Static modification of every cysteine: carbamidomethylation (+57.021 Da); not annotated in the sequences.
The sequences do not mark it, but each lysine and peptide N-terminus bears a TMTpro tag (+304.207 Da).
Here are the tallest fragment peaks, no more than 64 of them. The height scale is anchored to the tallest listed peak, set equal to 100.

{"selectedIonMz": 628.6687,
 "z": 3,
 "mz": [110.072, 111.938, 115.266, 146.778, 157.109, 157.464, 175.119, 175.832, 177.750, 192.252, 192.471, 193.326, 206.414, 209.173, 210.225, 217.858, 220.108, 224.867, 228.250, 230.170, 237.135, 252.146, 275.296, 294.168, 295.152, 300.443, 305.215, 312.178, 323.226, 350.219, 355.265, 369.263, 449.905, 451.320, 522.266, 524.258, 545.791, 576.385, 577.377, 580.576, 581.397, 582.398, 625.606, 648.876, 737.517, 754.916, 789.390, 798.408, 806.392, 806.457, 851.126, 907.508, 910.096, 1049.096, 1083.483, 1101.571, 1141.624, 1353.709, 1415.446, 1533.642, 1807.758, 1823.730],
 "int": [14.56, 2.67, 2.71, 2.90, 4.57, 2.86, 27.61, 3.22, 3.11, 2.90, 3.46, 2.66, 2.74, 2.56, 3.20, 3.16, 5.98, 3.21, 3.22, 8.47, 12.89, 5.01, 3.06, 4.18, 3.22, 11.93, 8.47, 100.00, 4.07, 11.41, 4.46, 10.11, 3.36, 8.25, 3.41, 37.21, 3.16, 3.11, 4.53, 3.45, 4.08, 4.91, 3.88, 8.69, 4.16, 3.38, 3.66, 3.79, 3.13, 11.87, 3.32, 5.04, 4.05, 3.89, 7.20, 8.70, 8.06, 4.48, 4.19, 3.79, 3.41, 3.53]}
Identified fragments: 175.119 y1+ +R | 312.178 y2+ +H | 524.258 y4+ +PD | 737.517 b1+ +K | 369.263 b1++ | 157.109 y1-H2O+ | 294.168 y2-H2O+ | 295.152 y2-NH3+ | 1083.483 y9-CH4SO+ | 110.072 immonium H | 305.215 whole tag
Sequences that fit:
1. KPYTM(ox)DPDHR (high, 90%)
Chemical formula: C70[13C]14H132N18[15N]4O24S; Matched intensity: 48%; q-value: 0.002; Species: Homo sapiens; Neutral mass: 1882.984 Da; Residues the ladder does not order: P2-D6, P7-D8

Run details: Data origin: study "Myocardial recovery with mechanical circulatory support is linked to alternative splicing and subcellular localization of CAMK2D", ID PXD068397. The biological material was derived from Homo sapiens. Digestion was done with trypsin. The mass spectrometer used for acquisition was Q Exactive HF-X. Note that fragments of known charge are reported as if singly charged.